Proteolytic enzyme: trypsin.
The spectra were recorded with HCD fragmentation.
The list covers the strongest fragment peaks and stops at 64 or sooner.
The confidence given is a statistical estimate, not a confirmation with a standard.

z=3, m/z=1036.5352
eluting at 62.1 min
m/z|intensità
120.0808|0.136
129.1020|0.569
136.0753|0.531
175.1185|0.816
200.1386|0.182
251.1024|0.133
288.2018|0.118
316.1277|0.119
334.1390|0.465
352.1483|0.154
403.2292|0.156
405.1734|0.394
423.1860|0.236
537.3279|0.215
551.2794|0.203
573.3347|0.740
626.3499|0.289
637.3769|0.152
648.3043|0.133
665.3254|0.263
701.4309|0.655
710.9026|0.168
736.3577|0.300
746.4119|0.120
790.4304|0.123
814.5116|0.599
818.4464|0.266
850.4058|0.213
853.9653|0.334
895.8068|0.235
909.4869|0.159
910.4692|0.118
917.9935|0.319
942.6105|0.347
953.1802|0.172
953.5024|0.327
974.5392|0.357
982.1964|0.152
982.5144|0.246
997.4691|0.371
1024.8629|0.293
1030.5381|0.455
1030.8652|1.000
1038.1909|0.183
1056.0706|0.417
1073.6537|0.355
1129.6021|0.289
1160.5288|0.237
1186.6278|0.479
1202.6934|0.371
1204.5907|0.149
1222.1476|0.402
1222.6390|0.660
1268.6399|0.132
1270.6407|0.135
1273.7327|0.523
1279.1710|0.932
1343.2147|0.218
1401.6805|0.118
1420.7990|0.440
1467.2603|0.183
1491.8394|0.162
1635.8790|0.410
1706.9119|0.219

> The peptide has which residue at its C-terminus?
That is arginine (R).

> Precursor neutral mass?
From (m/z − 1.00728) × 3 we get 3106.584 Da.

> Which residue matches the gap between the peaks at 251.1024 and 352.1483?
Subtraction gives 101.0459, which matches the residue mass of threonine (T) (101.0477).

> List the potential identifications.
YSTAKNANFYLQAGSAFAEMKIKGLLDR
ID confidence: 99%

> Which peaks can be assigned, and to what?
y1 +R 175.1185, y3 +LD 403.2292, y5 +GL 573.3347, y6 +K 701.4309, y7 +I 814.5116, y8 +K 942.6105, y9 +M 1073.6537, y9^2 537.3279, y10 +E 1202.6934, y11 +A 1273.7327, y11^2 637.3769, y12 +F 1420.7990, y12^2 710.9026, y13 +A 1491.8394, y13^2 746.4119, y15 +GS 1635.8790, y15^2 818.4464, y16 +A 1706.9119, y16^2 853.9653, y17^2 +Q 917.9935, y18^2 +L 974.5392, y19^2 +Y 1056.0706, y20^2 +F 1129.6021, y21^2 +N 1186.6278, y22^2 +A 1222.1476, y23^2 +N 1279.1710, y24^2 +K 1343.2147, b2 +YS 251.1024, b3 +T 352.1483, b4 +A 423.1860, b5 +K 551.2794, b6 +N 665.3254, b7 +A 736.3577, b8 +N 850.4058, b9 +F 997.4691, b10 +Y 1160.5288, b12 +LQ 1401.6805, b27^2 1467.2603, y17-17^2 909.4869, y23-17^2 1270.6407, b3-18 334.1390, b4-18 405.1734, b6-17 648.3043, precursor-18^3 1030.5381, precursor-17^3 1030.8652, int. AK 200.1386, immonium F 120.0808, immonium Y 136.0753, y22^2 M+1 1222.6390

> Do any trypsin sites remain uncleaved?
3; cleavage was missed after K5, K21 and K23.